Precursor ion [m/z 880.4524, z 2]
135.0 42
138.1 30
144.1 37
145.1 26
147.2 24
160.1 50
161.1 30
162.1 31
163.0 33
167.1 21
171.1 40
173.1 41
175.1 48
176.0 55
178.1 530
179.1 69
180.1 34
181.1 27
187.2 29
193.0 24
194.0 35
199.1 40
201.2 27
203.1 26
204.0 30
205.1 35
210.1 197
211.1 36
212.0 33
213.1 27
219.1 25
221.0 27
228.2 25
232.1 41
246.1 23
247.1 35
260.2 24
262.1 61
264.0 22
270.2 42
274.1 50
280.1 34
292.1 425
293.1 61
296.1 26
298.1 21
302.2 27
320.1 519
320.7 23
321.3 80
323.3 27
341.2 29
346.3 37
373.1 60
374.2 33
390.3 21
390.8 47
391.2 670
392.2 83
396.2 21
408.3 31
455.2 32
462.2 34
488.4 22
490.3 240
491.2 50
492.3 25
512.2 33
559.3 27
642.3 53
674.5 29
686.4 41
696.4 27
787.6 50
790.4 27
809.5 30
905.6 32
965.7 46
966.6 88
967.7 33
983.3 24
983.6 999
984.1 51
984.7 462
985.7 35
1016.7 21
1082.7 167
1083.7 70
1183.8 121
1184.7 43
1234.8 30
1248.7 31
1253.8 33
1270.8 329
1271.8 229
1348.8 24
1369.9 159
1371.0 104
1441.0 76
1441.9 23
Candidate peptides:
* (+57.02)-DFAVSTVPVTSSSHLR, 70%
* D(+57.02)FAVSTVPVTSSSHLR, 20%
Observed mass: 1758.890 Da
Ion assignments, taking the likeliest candidate: 173.1 is b1, 292.1 is a2, 302.2 is b2-H2O, 320.1 is b2, 391.2 is b3, 392.2 is b3 13C, 490.3 is b4, 491.2 is b4 13C, 559.3 is b5-H2O, 787.6 is y7, 965.7 is y9-H2O, 966.6 is y9-NH3, 967.7 is y9-NH3 13C, 983.6 is y9, 1082.7 is y10, 1083.7 is y10 13C, 1183.8 is y11, 1184.7 is y11 13C, 1248.7 is b12, 1253.8 is y12-NH3, 1270.8 is y12, 1271.8 is y12 13C, 1369.9 is y13, 1371.0 is y13 13C, 1441.0 is y14, 1441.9 is y14 13C

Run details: Enzymatic digestion was performed using trypsin. Acquired with HCD fragmentation. MS2 resolution: low (0.5 m/z tolerance).